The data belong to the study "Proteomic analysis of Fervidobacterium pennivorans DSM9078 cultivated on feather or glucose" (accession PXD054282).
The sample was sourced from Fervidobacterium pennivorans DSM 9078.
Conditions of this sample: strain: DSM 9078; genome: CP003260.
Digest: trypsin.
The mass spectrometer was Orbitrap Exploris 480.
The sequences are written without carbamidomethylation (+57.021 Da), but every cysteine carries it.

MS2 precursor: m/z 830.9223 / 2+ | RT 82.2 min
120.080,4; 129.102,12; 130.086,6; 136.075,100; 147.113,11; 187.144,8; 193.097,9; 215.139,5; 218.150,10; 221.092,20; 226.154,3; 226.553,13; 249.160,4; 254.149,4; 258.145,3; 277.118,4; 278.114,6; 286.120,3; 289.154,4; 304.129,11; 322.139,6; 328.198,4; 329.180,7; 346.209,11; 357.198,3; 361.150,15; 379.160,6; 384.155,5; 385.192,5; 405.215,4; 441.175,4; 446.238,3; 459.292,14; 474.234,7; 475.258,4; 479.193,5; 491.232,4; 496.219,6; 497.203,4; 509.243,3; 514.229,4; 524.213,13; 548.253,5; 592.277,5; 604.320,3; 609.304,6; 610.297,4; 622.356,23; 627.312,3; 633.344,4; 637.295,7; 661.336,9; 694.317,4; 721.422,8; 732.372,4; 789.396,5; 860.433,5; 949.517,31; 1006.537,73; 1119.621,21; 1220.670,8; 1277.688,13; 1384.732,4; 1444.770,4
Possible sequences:
* YGYGTIGPMVYLQAK, probability 99%
Elemental formula: C78H117N17O21S
Calculated mass: 1659.8331 Da
Intensity explained: 77%
Backbone bonds with an ion: 12 of 14
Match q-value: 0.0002
From protein: Transporter (Ferpe_1820, H9UEC8)
Location: 88-102
Organism: Fervidobacterium pennivorans
Measured neutral mass: 1659.830 Da
Residues whose order the peaks leave open: Y1-G2, P8-M9
Fragment assignments: 129.10 y1-18 | 130.09 y1-17 | 136.08 imm(Y) | 147.11 y1 | 187.14 internal TI-28 | 193.10 a2 | 215.14 internal TI | 218.15 y2 | 221.09 b2 | 278.11 internal GYG | 286.12 internal GPM | 304.13 internal YGT-18 | 322.14 internal YGT | 328.20 y3-18 | 329.18 y3-17 | 346.21 y3 | 379.16 internal GYGT | 384.16 b3 | 385.19 internal GPMV | 405.22 internal YLQ | 441.18 b4 | 459.29 y4 | 475.26 y8^2+ | 491.23 internal PMVY | 524.21 b5-18 | 604.32 internal PMVYL | 622.36 y5 | 637.30 b6-18 | 694.32 b7-18 | 721.42 y6 | 732.37 internal PMVYLQ | 949.52 y8 | 1006.54 y9 | 1119.62 y10 | 1220.67 y11 | 1277.69 y12